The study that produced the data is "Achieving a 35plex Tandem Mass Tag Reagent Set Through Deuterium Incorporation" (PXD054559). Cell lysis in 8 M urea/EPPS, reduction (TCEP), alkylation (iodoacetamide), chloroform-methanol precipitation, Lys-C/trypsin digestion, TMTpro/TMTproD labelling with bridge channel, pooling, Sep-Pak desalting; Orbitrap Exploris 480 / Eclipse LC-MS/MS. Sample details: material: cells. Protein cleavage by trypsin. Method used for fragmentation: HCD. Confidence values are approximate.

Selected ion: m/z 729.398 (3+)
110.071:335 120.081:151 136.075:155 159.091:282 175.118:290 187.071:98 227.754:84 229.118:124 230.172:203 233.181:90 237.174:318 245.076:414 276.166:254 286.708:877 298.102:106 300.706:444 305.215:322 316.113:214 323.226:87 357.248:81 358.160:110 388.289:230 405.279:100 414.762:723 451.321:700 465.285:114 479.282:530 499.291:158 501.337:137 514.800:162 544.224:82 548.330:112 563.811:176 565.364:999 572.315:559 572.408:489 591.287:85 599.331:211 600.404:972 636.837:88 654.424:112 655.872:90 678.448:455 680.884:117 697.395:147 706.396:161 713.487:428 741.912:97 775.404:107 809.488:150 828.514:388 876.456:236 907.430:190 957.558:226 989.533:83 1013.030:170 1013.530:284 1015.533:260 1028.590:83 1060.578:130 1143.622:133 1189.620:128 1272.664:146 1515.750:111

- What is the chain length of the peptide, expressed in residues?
  17 residues long.

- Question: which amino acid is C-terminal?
  R, arginine.

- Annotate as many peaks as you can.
  159.091: imm. W; 175.118: y1; 276.166: y2; 305.215: intact tag; 499.291: b7²⁺; 563.811: b8²⁺; 591.287: y4; 599.331: b9²⁺; 654.424: b3-NH3; 655.872: b10²⁺; 697.395: b11-H2O²⁺; 706.396: b11²⁺; 741.912: b12²⁺; 775.404: y6; 876.456: y7; 989.533: y8; 1060.578: y9; 1189.620: y10; 1515.750: y14

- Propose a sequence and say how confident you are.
  (+304.21)-RPLPGGDEAITAIWETR (0.99)

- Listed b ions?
  b7, b8, b9, b10, b11 and b12.

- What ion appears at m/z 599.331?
  Ion: b9²⁺. m/z: 599.331. Corresponds to the first 9 residues (RPLPGGDEA), charge 2+.

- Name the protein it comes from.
  Uridine diphosphate glucose pyrophosphatase NUDT22 (NUDT22, Q9BRQ3), residues 32 to 48.

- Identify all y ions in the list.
  y1, y2, y4, y6, y7, y8, y9, y10 and y14.